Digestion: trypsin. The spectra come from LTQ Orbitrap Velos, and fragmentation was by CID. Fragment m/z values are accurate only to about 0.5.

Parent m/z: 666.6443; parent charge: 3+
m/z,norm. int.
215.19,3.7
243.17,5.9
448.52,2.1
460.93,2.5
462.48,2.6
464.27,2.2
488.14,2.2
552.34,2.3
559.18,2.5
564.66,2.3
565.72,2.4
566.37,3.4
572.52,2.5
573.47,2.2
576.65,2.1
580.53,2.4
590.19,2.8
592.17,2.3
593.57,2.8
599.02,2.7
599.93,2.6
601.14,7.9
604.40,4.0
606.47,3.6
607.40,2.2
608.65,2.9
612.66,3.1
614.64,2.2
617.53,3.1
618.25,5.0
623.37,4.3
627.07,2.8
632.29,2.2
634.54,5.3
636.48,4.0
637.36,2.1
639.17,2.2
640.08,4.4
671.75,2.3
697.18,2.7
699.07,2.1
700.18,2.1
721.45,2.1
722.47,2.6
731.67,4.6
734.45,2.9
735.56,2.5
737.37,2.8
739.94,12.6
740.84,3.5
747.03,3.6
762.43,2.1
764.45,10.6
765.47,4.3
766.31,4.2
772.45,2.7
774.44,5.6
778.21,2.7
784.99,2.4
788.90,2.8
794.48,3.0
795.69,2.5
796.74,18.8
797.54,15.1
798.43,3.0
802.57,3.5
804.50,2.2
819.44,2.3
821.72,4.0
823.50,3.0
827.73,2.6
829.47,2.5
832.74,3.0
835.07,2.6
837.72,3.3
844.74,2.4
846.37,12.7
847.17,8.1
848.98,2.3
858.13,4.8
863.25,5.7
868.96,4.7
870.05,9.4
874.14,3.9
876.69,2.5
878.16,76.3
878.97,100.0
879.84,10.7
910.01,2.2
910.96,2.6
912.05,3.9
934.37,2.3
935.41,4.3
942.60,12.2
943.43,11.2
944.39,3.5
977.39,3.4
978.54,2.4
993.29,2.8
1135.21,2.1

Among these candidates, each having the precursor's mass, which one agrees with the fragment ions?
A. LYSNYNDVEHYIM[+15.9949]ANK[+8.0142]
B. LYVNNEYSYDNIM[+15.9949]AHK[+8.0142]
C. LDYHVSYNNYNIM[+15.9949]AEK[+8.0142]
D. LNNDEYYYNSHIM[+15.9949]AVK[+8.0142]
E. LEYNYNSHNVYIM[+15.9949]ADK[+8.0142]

E
Count the b and y ions that match: 7 for A, 4 for B, 4 for C, 5 for D and 15 for E.

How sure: high, 99%
Assignments: 878.16 y14^2+, 796.74 y13^2+, 846.37 y7-NH3, 739.94 y12^2+, 764.45 y6, 847.17 y7-NH3 M+1, 243.17 b2, 765.47 y6 M+1